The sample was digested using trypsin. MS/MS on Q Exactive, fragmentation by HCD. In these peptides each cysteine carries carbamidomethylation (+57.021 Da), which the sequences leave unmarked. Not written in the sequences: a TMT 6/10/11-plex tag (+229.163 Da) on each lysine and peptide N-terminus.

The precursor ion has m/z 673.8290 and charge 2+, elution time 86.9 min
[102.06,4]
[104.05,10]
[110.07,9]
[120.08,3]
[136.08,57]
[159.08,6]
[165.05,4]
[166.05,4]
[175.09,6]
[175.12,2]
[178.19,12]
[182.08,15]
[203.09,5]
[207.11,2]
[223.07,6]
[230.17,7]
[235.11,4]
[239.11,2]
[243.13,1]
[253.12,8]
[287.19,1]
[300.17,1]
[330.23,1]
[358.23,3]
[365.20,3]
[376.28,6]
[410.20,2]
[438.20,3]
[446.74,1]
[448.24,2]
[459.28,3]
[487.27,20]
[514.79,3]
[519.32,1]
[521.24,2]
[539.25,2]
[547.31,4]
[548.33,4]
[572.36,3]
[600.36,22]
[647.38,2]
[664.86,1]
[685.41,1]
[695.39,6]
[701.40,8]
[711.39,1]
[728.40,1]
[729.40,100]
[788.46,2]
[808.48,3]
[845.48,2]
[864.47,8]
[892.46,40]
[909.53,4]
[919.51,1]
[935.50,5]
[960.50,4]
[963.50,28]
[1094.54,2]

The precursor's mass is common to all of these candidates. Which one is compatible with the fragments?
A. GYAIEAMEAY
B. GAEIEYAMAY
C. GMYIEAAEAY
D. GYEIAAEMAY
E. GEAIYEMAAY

Answer: B, GAEIEYAMAY. Match counts for b and y ions: 4 for A, 10 for B, 4 for C, 5 for D and 7 for E.

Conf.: almost certain
Interpreted peaks: 729.40 b5, 136.08 imm. Y, 892.46 b6, 963.50 b7, 600.36 b4, 487.27 b3, 182.08 y1, 104.05 imm. M, 864.47 a6, 253.12 y2, 701.40 a5, 230.17 tag ion, 175.09 internal-AM-CO, 935.50 a7, 203.09 internal-AM, 235.11 y2-H2O, 102.06 imm. E, 459.28 a3, 572.36 a4, 358.23 b2, 1094.54 b8, 711.39 b5-H2O, 243.13 internal-EI, 330.23 a2, 287.19 b1